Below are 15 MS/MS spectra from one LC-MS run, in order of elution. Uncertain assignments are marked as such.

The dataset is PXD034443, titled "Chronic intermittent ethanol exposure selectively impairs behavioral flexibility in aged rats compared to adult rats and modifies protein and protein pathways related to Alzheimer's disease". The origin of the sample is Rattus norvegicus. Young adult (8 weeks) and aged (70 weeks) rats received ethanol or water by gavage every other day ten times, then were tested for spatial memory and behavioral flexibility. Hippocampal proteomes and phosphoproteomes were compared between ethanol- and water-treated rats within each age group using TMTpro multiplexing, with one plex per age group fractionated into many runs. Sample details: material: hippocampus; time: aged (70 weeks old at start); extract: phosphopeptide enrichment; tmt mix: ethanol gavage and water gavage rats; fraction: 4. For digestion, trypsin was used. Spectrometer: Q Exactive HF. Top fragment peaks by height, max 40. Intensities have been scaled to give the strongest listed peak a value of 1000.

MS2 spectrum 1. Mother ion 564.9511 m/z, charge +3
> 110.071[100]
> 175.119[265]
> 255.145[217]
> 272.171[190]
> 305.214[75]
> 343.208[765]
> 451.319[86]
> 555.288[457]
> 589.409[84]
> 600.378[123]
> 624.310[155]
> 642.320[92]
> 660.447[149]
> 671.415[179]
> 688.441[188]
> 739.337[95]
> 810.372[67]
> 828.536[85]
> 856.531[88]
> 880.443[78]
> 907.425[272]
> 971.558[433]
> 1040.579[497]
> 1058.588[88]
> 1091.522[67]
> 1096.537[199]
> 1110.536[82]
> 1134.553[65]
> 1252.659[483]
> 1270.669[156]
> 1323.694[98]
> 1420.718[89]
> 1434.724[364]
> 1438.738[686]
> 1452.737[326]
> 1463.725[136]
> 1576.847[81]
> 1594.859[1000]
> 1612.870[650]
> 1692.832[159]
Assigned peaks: 175.119 is y1 +R, 272.171 is y2 +P, 343.208 is y3 +A, 555.288 is y5 +PD, 688.441 is b4, 856.531 is b6 +PA, 971.558 is b7 +D, 255.145 is y2-NH3, 624.310 is y6-H3PO4, 739.337 is y7-H3PO4, 810.372 is y8-H3PO4, 907.425 is y9-H3PO4, 1134.553 is y12-H3PO4, 600.378 is b3-NH3, 671.415 is b4-NH3, 1040.579 is b8-H3PO4, 1252.659 is b10-H3PO4, 1323.694 is b11-H3PO4, 589.409 is a3, 660.447 is a4, 828.536 is a6, 1692.832 is prec, 305.214 is cleaved tag
Suggested sequence: [TMTpro]-RGVAPADS[Phospho]PDAPR
Chance of being right: 0.99

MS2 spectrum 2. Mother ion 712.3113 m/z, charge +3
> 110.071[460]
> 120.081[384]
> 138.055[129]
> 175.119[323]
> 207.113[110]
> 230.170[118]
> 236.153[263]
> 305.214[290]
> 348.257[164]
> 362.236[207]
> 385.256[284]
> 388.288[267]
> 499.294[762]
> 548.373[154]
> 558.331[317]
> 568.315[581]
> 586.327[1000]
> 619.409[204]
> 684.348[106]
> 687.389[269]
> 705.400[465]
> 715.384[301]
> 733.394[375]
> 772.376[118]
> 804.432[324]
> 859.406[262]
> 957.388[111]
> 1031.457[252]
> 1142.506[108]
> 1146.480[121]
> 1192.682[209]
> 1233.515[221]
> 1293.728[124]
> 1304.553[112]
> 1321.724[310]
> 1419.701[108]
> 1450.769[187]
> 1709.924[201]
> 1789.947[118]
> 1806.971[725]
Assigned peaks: 175.119 is y1 +R, 385.256 is y3 +PL, 957.388 is y8, 362.236 is b1 +[TMTpro]-G, 499.294 is b2 +H, 586.327 is b3 +S, 733.394 is b4 +F, 804.432 is b5 +A, 772.376 is y7-H3PO4, 859.406 is y8-H3PO4, 1031.457 is y10-H3PO4, 1146.480 is y11-H3PO4, 1233.515 is y12-H3PO4, 1304.553 is y13-H3PO4, 568.315 is b3-H2O, 715.384 is b4-H2O, 558.331 is a3, 705.400 is a4, 110.071 is immonium H, 120.081 is immonium F, 305.214 is cleaved tag
Suggested sequence: [TMTpro]-GHSFASDGDSGTC[Carbamidomethyl]S[Phospho]PLR
Chance of being right: 0.85
Other candidates: [TMTpro]-GHSFASDGDSGT[Phospho]C[Carbamidomethyl]SPLR [0.10]
Localization is not certain.

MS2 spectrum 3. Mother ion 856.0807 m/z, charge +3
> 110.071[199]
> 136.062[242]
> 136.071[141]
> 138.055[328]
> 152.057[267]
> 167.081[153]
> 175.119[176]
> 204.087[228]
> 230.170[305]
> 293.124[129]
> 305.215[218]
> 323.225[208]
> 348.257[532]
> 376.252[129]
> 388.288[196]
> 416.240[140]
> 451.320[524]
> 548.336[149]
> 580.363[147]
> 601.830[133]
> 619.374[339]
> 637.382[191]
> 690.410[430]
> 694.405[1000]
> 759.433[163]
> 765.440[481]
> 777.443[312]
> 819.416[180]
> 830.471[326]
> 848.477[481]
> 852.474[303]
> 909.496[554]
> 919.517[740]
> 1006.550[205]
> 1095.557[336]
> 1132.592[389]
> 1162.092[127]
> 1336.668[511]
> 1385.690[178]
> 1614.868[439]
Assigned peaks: 451.320 is y1 +K[TMTpro], 580.363 is y2 +E, 637.382 is y3 +G, 694.405 is y4 +G, 765.440 is y5 +A, 852.474 is y6 +S, 909.496 is y7 +G, 1095.557 is y9 +GE, 1336.668 is y12 +PGS, 376.252 is b1 +[TMTpro]-A, 548.336 is b3 +AT, 619.374 is b4 +A, 690.410 is b5 +A, 777.443 is b6 +S, 848.477 is b7 +A, 919.517 is b8 +A, 1006.550 is b9 +S, 759.433 is b6-H2O, 830.471 is b7-H2O, 1132.592 is b11-H3PO4, 348.257 is a1, 305.215 is cleaved tag
Suggested sequence: [TMTpro]-AATAASAASGS[Phospho]PGSGEGSAGGEK[TMTpro]
Chance of being right: 0.98

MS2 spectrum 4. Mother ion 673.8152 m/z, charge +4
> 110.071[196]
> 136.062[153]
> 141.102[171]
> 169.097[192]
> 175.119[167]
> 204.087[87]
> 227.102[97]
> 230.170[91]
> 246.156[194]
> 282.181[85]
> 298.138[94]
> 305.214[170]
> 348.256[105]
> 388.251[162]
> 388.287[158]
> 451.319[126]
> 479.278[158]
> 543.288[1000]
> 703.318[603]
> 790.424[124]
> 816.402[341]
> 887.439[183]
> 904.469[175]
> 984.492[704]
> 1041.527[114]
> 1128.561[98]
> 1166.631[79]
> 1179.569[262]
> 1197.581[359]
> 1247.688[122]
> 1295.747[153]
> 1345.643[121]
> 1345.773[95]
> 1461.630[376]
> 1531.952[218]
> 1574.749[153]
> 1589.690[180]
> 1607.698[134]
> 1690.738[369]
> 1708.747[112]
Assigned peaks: 175.119 is y1 +R, 246.156 is y2 +A, 543.288 is y5 +PAE, 703.318 is y6 +C[Carbamidomethyl], 816.402 is y7 +L, 887.439 is y8 +A, 984.492 is y9 +P, 479.278 is b2 +[TMTpro]-SS, 790.424 is b5 +PVN[Deamidated], 904.469 is b6 +N, 1041.527 is b7 +H, 1607.698 is b12, 1708.747 is b13 +T, 1197.581 is b9-H3PO4, 1461.630 is b11-H2O, 1589.690 is b12-H2O, 1690.738 is b13-H2O, 141.102 is internal PA-CO, 169.097 is internal PA, 282.181 is internal PAL, 298.138 is internal PAE, 110.071 is immonium H, 305.214 is cleaved tag
Suggested sequence: [TMTpro]-SSPVN[Deamidated]NHS[Phospho]SPSQTPALC[Carbamidomethyl]PAEAR
Chance of being right: 0.85
Other candidates: another sequence or form [0.15]

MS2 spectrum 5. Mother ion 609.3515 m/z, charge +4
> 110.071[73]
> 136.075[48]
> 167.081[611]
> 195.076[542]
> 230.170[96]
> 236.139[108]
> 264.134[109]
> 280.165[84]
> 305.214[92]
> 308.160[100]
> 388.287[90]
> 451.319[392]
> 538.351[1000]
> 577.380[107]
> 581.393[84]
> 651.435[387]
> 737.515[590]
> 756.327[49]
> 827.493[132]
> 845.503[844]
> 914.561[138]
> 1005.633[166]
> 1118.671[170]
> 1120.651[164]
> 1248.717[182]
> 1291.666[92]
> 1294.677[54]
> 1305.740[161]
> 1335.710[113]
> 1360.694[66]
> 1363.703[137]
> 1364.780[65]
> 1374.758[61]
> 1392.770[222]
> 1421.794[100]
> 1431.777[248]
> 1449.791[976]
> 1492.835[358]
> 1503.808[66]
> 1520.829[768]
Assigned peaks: 451.319 is y1 +K[TMTpro], 538.351 is y2 +S, 651.435 is y3 +L, 914.561 is y6 +PS[Dehydrated]P, 737.515 is b1 +[TMTpro]-K[TMTpro], 1005.633 is b4 +PGN, 1248.717 is b6 +NE, 1305.740 is b7 +G, 1392.770 is b8 +S, 1449.791 is b9 +G, 1520.829 is b10 +A, 1374.758 is b8-H2O, 1431.777 is b9-H2O, 1503.808 is b10-NH3, 1364.780 is a8, 1421.794 is a9, 1492.835 is a10, 167.081 is internal PS[Dehydrated], 264.134 is internal PS[Dehydrated]P, 280.165 is internal S[Dehydrated]PL, 305.214 is cleaved tag
Suggested sequence: [TMTpro]-K[TMTpro]PGNNEGSGAPS[Dehydrated]PLSK[TMTpro]
Chance of being right: 0.85
Other candidates: another sequence or form [0.15]

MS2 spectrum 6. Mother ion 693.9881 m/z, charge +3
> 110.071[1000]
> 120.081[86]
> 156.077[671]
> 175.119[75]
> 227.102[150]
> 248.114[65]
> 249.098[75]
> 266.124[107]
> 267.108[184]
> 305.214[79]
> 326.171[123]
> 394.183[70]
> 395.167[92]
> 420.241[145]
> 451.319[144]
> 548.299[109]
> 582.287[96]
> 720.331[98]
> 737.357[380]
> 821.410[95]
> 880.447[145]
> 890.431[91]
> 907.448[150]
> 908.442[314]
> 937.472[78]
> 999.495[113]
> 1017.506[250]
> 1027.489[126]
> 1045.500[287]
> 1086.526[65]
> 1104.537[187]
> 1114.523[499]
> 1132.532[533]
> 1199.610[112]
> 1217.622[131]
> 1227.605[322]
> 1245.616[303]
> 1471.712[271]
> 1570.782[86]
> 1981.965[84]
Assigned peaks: 156.077 is y1 +H, 737.357 is y6, 937.472 is y8 +SL, 420.241 is b1 +[TMTpro]-D, 548.299 is b2 +Q, 266.124 is y2-H2O, 267.108 is y2-NH3, 394.183 is y3-H2O, 395.167 is y3-NH3, 720.331 is y6-NH3, 821.410 is b5-H3PO4, 908.442 is b6-H3PO4, 1045.500 is b7-H3PO4, 1132.532 is b8-H3PO4, 1245.616 is b9-H3PO4, 1471.712 is b11-H3PO4, 1570.782 is b12-H3PO4, 227.102 is internal PE, 326.171 is internal PEV, 582.287 is internal PEVQQ, 110.071 is immonium H, 120.081 is immonium F, 305.214 is cleaved tag
Suggested sequence: [TMTpro]-DQFGS[Phospho]SHSLPEVQQH
Chance of being right: 0.75
Other candidates: [TMTpro]-DQFGSS[Phospho]HSLPEVQQH [0.25]
Localization is not certain.

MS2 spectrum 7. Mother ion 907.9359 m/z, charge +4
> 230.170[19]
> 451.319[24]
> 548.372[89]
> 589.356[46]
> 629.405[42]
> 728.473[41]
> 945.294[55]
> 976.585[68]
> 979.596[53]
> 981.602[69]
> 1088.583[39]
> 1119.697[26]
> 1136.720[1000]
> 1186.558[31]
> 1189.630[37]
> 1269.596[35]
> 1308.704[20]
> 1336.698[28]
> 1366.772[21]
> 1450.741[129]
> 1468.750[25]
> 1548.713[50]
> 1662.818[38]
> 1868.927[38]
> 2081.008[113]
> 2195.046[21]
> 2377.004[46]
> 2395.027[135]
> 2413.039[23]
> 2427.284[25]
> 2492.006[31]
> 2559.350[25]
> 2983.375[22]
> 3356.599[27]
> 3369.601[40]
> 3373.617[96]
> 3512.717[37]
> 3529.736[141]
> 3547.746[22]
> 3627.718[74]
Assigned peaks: 451.319 is y1 +K[TMTpro], 548.372 is y2 +P, 1136.720 is y7, 1366.772 is y9 +N[Deamidated]D, 1868.927 is y13, 2081.008 is y15 +PD, 2195.046 is y16 +N, 1186.558 is b7, 1548.713 is b10 +TFN, 1119.697 is y7-NH3, 629.405 is b3-H3PO4, 728.473 is b4-H3PO4, 1088.583 is b7-H3PO4, 1189.630 is b8-H3PO4, 1269.596 is b8-H2O, 1336.698 is b9-H3PO4, 1450.741 is b10-H3PO4, 1662.818 is b12-H3PO4, 2395.027 is b18-H3PO4, 2983.375 is b23-H3PO4, 589.356 is internal PRVVH
Suggested sequence: [TMTpro]-RVS[Phospho]VC[Carbamidomethyl]AETFNPDEEEDN[Deamidated]DPRVVHPK[TMTpro]
Chance of being right: 0.90

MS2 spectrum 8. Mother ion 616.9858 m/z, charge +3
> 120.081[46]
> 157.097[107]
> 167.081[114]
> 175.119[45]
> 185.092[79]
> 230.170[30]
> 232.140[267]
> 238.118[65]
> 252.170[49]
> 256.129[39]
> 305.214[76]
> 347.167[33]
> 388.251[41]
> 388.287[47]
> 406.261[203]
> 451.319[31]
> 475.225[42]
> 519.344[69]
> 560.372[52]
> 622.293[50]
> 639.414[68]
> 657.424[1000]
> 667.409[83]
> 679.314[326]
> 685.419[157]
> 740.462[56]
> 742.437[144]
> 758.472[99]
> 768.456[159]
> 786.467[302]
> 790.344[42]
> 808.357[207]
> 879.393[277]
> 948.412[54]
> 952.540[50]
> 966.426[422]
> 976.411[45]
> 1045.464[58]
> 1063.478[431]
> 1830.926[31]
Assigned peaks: 175.119 is y1 +R, 232.140 is y2 +G, 347.167 is y3 +D, 475.225 is y4 +Q, 238.118 is y4 2+, 622.293 is y5 +F, 679.314 is y6 +G, 808.357 is y7 +E, 879.393 is y8 +A, 966.426 is y9 +S, 1063.478 is y10 +P, 406.261 is b1 +[TMTpro]-T, 519.344 is b2 +L, 685.419 is b4 +S[Dehydrated]P, 786.467 is b5 +T, 790.344 is y7-H2O, 948.412 is y9-H2O, 1045.464 is y10-H2O, 667.409 is b4-H2O, 768.456 is b5-H2O, 952.540 is b7-H2O, 560.372 is a3, 657.424 is a4, 758.472 is a5, 157.097 is internal PS-CO, 167.081 is internal S[Dehydrated]P, 185.092 is internal PS, 256.129 is internal PSA, 120.081 is immonium F, 305.214 is cleaved tag
Suggested sequence: [TMTpro]-TLS[Dehydrated]PTPSAEGFQDGR
Chance of being right: 0.85
Other candidates: another sequence or form [0.15]

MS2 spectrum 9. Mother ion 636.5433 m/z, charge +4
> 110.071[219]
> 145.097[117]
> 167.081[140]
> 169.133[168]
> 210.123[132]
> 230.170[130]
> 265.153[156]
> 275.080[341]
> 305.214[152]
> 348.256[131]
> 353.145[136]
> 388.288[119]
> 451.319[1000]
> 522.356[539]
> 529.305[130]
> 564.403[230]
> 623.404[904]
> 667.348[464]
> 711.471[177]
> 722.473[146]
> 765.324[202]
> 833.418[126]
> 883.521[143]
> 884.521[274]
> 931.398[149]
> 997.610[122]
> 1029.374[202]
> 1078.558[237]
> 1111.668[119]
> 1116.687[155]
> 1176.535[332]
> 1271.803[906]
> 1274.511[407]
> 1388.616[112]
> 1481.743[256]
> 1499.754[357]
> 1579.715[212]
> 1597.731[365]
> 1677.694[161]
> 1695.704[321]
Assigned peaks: 451.319 is y1 +K[TMTpro], 522.356 is y2 +A, 623.404 is y3 +T, 722.473 is y4 +V, 529.305 is b2 +[TMTpro]-SH, 265.153 is b2 2+, 1274.511 is b8, 765.324 is b4-H3PO4, 1029.374 is b6-H2O, 1176.535 is b8-H3PO4, 1388.616 is b10-H3PO4, 110.071 is immonium H, 305.214 is cleaved tag
Suggested sequence: [TMTpro]-SHS[Phospho]S[Phospho]PSLNPDAS[Phospho]PVTAK[TMTpro]
Chance of being right: 0.90

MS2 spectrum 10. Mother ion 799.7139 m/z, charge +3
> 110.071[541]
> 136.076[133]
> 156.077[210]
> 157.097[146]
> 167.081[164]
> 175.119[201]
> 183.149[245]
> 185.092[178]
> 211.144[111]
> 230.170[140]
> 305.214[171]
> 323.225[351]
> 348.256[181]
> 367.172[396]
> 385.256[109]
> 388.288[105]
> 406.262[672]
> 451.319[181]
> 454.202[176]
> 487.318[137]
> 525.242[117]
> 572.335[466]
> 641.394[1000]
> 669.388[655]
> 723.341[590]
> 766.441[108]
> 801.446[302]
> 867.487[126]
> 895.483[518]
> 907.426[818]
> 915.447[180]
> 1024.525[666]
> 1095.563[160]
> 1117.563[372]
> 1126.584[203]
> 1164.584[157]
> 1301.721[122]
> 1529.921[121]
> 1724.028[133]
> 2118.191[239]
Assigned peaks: 156.077 is y1 +H, 367.172 is y3 +PN, 454.202 is y4 +S, 525.242 is y5 +A, 723.341 is y7 +PT, 907.426 is y9 +PS, 1117.563 is y11 +PL, 406.262 is b1 +[TMTpro]-T, 572.335 is b3-H3PO4, 669.388 is b4-H3PO4, 766.441 is b5-H3PO4, 895.483 is b6-H3PO4, 1024.525 is b7-H3PO4, 1095.563 is b8-H3PO4, 157.097 is internal SP-CO, 167.081 is internal SP-H2O, 183.149 is internal PL-CO, 185.092 is internal SP, 211.144 is internal PL, 110.071 is immonium H, 305.214 is cleaved tag
Suggested sequence: [TMTpro]-TPS[Phospho]PPEEASPLPSPTASPNH
Chance of being right: 0.99

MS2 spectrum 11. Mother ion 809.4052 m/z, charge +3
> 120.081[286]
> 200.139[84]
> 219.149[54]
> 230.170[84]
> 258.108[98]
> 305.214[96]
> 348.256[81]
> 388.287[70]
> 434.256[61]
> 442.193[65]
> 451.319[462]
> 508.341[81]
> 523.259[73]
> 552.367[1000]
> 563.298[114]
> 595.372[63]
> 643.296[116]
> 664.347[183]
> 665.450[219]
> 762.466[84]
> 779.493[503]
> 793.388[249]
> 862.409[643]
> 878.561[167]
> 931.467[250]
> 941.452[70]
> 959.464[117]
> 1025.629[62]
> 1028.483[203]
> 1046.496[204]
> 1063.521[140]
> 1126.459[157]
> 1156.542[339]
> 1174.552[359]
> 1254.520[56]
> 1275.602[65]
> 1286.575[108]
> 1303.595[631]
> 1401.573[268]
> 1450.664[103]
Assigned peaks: 451.319 is y1 +K[TMTpro], 552.367 is y2 +T, 665.450 is y3 +I, 779.493 is y4 +N, 878.561 is y5 +V, 1025.629 is y6 +F, 434.256 is b1 +[TMTpro]-E, 563.298 is b2 +E, 664.347 is b3 +T, 793.388 is b4 +E, 1401.573 is b9, 762.466 is y4-NH3, 862.409 is b5-H3PO4, 959.464 is b6-H3PO4, 1046.496 is b7-H3PO4, 1126.459 is b7-H2O, 1174.552 is b8-H3PO4, 1254.520 is b8-H2O, 1303.595 is b9-H3PO4, 1450.664 is b10-H3PO4, 258.108 is internal QE, 442.193 is internal PSQE, 120.081 is immonium F, 305.214 is cleaved tag
Suggested sequence: [TMTpro]-EETES[Phospho]PSQEFVNITK[TMTpro]
Chance of being right: 0.98

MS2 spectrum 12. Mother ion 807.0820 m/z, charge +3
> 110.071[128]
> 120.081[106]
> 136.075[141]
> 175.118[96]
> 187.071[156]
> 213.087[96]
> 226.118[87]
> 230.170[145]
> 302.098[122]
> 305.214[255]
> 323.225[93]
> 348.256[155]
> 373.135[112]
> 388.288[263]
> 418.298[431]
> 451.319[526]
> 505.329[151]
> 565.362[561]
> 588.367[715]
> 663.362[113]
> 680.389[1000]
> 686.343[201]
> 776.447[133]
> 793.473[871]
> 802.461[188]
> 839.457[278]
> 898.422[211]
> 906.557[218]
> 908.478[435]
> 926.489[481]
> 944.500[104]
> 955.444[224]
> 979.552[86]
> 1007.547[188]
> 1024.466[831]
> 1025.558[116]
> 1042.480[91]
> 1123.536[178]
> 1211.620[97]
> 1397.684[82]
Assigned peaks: 451.319 is y1 +K[TMTpro], 565.362 is y2 +N, 680.389 is y3 +D, 793.473 is y4 +L, 906.557 is y5 +I, 418.298 is b1 +[TMTpro]-L, 505.329 is b2 +S, 686.343 is b3 +T[Phospho], 898.422 is b5 +PD, 955.444 is b6 +G, 1042.480 is b7 +S, 663.362 is y3-NH3, 776.447 is y4-NH3, 588.367 is b3-H3PO4, 944.500 is b7-H3PO4, 1024.466 is b7-H2O, 1123.536 is b8-H2O, 187.071 is internal AD, 213.087 is internal PD, 302.098 is internal DGE, 373.135 is internal ADGE, 305.214 is cleaved tag
Suggested sequence: [TMTpro]-LST[Phospho]PDGSVADGEILDNK[TMTpro]
Chance of being right: 0.98

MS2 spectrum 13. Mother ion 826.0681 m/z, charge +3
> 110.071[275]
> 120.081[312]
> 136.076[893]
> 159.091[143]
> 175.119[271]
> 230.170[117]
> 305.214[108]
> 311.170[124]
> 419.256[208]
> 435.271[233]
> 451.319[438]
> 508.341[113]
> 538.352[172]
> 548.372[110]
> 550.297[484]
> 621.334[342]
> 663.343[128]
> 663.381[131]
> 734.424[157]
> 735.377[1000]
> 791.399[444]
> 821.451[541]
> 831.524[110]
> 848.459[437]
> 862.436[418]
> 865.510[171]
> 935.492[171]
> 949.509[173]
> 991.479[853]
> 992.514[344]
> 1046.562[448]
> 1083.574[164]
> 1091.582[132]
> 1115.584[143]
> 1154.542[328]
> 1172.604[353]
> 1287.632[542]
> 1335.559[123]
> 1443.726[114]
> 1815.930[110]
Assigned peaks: 175.119 is y1 +R, 435.271 is y3 +FI, 663.381 is y5 +LD, 734.424 is y6 +A, 821.451 is y7 +S, 949.509 is y8 +Q, 1046.562 is y9 +P, 419.256 is b1 +[TMTpro]-N, 550.297 is b2 +M, 621.334 is b3 +A, 735.377 is b4 +N, 848.459 is b5 +L, 935.492 is b6 +S, 992.514 is b7 +G, 1091.582 is b8 +V, 1115.584 is y10-H3PO4, 1172.604 is y11-H3PO4, 1287.632 is y12-H3PO4, 1443.726 is y14-H3PO4, 120.081 is immonium F, 305.214 is cleaved tag
Suggested sequence: [TMTpro]-NMANLSGVN[Deamidated]GS[Phospho]PQSALDFIR
Chance of being right: 0.90

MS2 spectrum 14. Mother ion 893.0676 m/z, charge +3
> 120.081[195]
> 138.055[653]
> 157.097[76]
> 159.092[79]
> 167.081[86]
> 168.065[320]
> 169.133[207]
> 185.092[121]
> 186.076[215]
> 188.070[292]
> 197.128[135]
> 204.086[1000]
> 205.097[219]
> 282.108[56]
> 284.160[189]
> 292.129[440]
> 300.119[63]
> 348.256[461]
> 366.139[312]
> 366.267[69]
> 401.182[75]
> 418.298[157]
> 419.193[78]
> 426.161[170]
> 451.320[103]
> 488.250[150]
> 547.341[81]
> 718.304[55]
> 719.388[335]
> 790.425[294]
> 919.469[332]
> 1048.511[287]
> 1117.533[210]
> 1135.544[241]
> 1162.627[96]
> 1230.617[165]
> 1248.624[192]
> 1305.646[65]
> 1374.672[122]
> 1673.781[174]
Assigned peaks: 205.097 is y1 +W, 292.129 is y2 +S, 488.250 is y4 +PV, 418.298 is b1 +[TMTpro]-L, 547.341 is b2 +E, 719.388 is b4 +GD, 790.425 is b5 +A, 919.469 is b6 +E, 1048.511 is b7 +E, 1135.544 is b8 +S, 1248.624 is b9 +L, 1305.646 is b10 +G, 1117.533 is b8-H2O, 1230.617 is b9-H2O, 1374.672 is b11-H3PO4, 1673.781 is b14-H3PO4, 157.097 is internal PS-CO, 167.081 is internal PS-H2O, 169.133 is internal PV-CO, 185.092 is internal PS, 197.128 is internal PV, 282.108 is internal PSD-H2O, 284.160 is internal SPV, 300.119 is internal PSD, 419.193 is internal PSFS, 120.081 is immonium F, 159.092 is immonium W
Suggested sequence: [TMTpro]-LEGDAEESLGS[Phospho]PSDPSFSPVSW
Chance of being right: 0.75
Other candidates: [TMTpro]-LEGDAEESLGSPSDPSFS[Phospho]PVSW [0.10]; [TMTpro]-LEGDAEESLGSPS[Phospho]DPSFSPVSW [0.10]
Localization is not certain.

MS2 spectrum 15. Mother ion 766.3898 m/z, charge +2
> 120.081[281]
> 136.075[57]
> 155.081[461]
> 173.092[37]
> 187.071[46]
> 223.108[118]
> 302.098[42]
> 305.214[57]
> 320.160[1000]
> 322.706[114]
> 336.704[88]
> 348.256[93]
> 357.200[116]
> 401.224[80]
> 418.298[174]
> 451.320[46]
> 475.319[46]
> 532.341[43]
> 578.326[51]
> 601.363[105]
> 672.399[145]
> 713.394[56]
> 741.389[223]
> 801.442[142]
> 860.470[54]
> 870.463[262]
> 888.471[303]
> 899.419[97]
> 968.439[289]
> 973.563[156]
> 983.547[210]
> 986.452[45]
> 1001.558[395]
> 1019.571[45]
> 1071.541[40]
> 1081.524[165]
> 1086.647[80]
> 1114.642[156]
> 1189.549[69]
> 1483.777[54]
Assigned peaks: 223.108 is y2 +GF, 320.160 is y3 +P, 418.298 is b1 +[TMTpro]-L, 475.319 is b2 +G, 532.341 is b3 +G, 899.419 is b6 +S[Phospho]AE, 986.452 is b7 +S, 601.363 is b4-H3PO4, 672.399 is b5-H3PO4, 801.442 is b6-H3PO4, 888.471 is b7-H3PO4, 968.439 is b7-H2O, 1001.558 is b8-H3PO4, 1081.524 is b8-H2O, 1114.642 is b9-H3PO4, 155.081 is internal PG, 120.081 is immonium F, 305.214 is cleaved tag
Suggested sequence: [TMTpro]-LGGS[Phospho]AESLIPGF
Chance of being right: 0.99